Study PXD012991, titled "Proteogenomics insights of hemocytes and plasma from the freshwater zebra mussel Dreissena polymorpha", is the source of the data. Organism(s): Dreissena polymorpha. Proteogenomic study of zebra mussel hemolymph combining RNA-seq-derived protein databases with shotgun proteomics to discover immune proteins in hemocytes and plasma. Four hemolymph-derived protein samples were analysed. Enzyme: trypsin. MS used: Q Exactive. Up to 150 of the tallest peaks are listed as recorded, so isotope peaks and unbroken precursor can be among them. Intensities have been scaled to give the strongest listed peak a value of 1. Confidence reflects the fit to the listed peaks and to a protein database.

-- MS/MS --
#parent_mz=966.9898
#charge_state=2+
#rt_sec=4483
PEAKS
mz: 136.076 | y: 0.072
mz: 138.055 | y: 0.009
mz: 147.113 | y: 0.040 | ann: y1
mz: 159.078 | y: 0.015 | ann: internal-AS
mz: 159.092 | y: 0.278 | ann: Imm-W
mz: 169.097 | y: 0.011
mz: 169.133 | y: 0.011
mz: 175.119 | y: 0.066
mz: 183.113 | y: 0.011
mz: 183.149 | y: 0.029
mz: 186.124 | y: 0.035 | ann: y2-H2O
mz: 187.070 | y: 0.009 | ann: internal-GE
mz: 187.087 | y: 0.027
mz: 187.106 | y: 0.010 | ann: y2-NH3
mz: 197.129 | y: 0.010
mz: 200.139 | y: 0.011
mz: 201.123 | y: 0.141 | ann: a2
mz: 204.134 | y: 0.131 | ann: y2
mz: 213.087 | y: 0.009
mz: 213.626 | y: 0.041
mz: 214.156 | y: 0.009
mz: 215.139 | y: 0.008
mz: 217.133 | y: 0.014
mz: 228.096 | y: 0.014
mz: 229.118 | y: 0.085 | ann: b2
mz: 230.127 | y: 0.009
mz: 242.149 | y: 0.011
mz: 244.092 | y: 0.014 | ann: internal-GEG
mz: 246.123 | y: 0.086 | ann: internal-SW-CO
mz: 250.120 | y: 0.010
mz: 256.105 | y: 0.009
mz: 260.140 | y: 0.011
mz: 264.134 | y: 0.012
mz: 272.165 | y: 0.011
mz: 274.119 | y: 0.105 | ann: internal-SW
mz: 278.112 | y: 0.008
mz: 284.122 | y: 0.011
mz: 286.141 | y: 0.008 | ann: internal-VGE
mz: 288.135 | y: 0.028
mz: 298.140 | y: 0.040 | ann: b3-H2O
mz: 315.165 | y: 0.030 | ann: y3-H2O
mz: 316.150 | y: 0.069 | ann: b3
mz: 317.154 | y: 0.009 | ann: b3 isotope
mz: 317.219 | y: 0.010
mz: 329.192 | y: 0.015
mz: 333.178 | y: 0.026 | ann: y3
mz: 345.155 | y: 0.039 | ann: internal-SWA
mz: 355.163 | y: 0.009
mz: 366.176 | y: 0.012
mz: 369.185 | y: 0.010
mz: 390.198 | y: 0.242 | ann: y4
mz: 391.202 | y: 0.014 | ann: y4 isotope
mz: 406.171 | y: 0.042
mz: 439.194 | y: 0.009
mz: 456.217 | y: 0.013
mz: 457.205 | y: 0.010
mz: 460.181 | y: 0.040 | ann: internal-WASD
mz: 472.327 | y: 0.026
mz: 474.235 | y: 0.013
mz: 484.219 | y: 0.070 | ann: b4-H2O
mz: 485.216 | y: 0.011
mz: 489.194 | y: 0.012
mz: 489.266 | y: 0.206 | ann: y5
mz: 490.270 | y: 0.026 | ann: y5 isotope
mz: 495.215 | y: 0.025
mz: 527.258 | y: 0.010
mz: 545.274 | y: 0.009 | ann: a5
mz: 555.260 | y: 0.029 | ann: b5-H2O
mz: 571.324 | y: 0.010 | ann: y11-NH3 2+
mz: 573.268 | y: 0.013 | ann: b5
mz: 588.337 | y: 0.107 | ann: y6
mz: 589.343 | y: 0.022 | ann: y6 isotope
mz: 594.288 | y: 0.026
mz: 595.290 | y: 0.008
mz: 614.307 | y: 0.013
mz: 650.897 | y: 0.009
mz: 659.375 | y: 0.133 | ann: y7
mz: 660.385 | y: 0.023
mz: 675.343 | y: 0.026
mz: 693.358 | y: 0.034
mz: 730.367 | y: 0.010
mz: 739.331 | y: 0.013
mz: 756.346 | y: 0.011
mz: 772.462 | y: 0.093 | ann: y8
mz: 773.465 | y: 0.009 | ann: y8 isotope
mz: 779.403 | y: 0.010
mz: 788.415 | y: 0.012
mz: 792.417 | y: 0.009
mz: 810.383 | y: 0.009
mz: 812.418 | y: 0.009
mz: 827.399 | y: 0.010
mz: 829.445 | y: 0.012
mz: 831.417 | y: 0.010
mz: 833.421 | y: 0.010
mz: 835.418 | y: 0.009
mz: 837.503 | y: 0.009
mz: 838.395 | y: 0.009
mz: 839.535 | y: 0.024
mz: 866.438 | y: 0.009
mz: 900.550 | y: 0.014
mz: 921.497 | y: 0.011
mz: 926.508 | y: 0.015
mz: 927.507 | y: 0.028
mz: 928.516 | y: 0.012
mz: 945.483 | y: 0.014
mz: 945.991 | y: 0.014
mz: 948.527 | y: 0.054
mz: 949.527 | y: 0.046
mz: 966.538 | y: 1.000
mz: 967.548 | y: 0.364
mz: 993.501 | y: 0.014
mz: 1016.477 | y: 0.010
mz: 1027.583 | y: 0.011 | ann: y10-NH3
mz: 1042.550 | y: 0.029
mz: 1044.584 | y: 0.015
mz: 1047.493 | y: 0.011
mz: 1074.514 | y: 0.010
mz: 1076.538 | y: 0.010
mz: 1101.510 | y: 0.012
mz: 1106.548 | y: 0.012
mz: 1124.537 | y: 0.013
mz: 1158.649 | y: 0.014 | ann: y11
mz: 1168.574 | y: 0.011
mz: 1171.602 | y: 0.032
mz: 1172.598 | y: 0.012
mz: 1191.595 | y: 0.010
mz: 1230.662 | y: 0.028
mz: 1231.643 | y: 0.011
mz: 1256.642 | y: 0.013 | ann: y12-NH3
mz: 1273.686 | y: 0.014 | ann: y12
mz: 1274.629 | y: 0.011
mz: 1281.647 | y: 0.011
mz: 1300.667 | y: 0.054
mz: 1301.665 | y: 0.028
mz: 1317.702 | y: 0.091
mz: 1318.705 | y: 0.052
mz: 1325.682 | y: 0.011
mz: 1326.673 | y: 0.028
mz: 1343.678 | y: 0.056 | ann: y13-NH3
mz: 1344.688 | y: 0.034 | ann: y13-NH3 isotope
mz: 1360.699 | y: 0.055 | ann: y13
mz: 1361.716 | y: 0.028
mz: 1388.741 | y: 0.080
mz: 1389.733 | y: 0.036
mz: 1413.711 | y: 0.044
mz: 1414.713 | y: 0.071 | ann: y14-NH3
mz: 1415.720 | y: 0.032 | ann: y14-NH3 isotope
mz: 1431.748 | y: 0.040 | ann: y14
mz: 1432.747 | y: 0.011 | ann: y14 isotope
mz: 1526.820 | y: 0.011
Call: DISWASDNTK(+43.01)LAVVGEGK
Estimated confidence: 90%
PTMs: carbamylation on K10; Molecular formula: C83H133N23O30; Calculated mass: 1931.9589 Da; Share of listed intensity explained: 43%; Backbone bonds with an ion: 14 of 17; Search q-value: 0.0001; Species: Dreissena polymorpha